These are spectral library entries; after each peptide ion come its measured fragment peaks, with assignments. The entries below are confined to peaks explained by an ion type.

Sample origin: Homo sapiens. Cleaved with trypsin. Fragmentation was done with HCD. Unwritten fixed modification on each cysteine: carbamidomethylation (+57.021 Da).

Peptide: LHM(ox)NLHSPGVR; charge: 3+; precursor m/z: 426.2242
110.072	65	imm(H)
175.119	20	y1
214.634	10	y4++
223.155	12	a2
251.150	47	b2
317.676	8	y6-H2O++
326.679	11	y6++
381.690	10	b6++
388.528	26	y10+++
404.891	21	parent-CH4SO+++
420.221	25	parent-H2O+++
428.262	100	y4
481.762	11	y9-CH4SO++
504.757	6	y9-H2O++
512.232	8	b4
513.762	24	y9++
515.293	68	y5
582.291	9	y10++
625.313	20	b5
652.350	11	y6
P(correct): 0.99